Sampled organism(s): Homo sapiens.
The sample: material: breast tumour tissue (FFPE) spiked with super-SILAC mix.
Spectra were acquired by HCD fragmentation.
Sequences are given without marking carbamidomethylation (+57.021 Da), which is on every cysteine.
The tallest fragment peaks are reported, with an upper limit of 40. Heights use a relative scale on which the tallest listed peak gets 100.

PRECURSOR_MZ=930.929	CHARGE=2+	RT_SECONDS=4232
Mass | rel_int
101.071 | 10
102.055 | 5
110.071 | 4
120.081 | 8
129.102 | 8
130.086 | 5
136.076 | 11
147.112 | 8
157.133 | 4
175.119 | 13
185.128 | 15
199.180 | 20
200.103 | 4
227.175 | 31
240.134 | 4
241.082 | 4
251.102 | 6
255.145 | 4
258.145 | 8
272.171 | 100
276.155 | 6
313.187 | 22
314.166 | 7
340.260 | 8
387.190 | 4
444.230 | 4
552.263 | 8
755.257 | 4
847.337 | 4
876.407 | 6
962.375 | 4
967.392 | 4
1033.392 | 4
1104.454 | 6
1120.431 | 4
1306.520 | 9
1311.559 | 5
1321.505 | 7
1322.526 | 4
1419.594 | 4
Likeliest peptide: ILLAESNSADDETDDPR (99%)
Molecular formula: C75H121N21O34; Monoisotopic mass: 1859.8385 Da; Explained intensity: 57%; Species: Homo sapiens
Fragment annotation: 102.06 -> imm. E, 157.13 -> int. LA-CO, 175.12 -> y1, 185.13 -> int. LA, 199.18 -> a2, 227.18 -> b2, 255.15 -> y2-NH3, 272.17 -> y2, 340.26 -> b3, 847.34 -> y7, 962.38 -> y8, 1033.39 -> y9, 1120.43 -> y10, 1321.51 -> y12